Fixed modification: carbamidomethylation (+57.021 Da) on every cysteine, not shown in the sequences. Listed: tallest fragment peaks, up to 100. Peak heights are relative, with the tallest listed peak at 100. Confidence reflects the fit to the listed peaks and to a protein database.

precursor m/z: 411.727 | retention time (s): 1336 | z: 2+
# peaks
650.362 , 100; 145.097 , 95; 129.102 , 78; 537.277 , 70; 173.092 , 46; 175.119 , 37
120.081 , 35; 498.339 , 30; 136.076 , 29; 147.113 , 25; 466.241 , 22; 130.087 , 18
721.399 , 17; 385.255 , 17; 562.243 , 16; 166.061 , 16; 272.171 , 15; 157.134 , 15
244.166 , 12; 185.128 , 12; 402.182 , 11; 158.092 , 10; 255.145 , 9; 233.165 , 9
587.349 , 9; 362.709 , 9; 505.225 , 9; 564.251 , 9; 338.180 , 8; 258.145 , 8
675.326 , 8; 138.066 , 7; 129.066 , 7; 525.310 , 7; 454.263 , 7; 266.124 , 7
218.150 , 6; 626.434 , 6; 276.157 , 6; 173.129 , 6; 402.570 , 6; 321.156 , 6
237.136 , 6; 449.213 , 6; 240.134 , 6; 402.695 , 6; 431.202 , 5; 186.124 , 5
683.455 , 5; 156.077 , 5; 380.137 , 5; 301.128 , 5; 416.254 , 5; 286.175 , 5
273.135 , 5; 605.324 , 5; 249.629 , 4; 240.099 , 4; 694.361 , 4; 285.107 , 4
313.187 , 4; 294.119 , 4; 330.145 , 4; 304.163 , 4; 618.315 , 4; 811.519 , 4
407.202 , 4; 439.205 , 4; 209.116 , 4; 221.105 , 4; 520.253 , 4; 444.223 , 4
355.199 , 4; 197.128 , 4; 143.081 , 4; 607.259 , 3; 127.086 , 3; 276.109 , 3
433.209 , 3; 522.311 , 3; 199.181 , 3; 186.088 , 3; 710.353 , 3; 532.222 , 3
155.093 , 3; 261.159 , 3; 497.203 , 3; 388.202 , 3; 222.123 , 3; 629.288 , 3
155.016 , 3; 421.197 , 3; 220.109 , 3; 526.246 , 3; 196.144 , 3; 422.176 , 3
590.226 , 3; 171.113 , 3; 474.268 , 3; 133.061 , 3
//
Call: ATLAAYGR, 80% or ATLAAGYR, 5%
Precursor neutral mass: 821.439 Da
Identified fragments (top candidate):
- 175.119: y1
- 466.241: y4
- 537.277: y5
- 650.362: y6
- 173.092: b2
- 286.175: b3
- 158.092: y1-17
- 449.213: y4-17
- 520.253: y5-17
- 145.097: a2
- 136.076: imm. Y

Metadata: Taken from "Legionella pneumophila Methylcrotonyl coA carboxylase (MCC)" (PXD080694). Species listed for the study: Legionella pneumophila subsp. pneumophila and Legionella pneumophila subsp. pneumophila str. Philadelphia 1. Experimental condition: strain: Philadelphia 1 (ATCC 33152); extract: StrepXT affinity purification, SDS-PAGE gel band. Digestion: trypsin. Instrument of acquisition: Orbitrap Exploris 240.